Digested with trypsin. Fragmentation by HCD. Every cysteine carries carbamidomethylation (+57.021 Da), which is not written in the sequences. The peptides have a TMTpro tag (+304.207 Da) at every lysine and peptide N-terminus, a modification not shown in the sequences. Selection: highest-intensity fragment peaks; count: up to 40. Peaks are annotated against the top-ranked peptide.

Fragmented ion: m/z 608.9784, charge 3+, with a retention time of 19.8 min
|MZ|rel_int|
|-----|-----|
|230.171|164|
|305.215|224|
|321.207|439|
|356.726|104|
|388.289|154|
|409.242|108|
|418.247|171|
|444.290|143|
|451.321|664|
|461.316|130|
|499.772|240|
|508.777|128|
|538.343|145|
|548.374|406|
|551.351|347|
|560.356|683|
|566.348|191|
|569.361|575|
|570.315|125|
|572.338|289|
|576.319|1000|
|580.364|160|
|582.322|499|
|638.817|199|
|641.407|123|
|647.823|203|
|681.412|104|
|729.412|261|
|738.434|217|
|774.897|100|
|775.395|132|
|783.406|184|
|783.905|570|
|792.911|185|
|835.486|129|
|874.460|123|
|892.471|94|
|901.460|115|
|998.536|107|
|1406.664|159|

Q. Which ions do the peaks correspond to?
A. 451.321 = y1+ +K, 566.348 = y2+ +D, 729.412 = y3+ +Y, 901.460 = y5+ +GD, 461.316 = b1+ +R, 641.407 = b3-H3PO4+, 321.207 = b3-H3PO4++, 356.726 = b4-H3PO4++, 998.536 = b7-H3PO4+, 499.772 = b7-H3PO4++, 638.817 = b9-H3PO4++, 576.319 = prec-H3PO4+++, 305.215 = cleaved tag

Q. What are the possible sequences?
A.
- RPT(+79.97)ANGDYDK (very high)

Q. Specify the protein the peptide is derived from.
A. Claudin-5 (Cldn5, O54942), residues 205 to 214.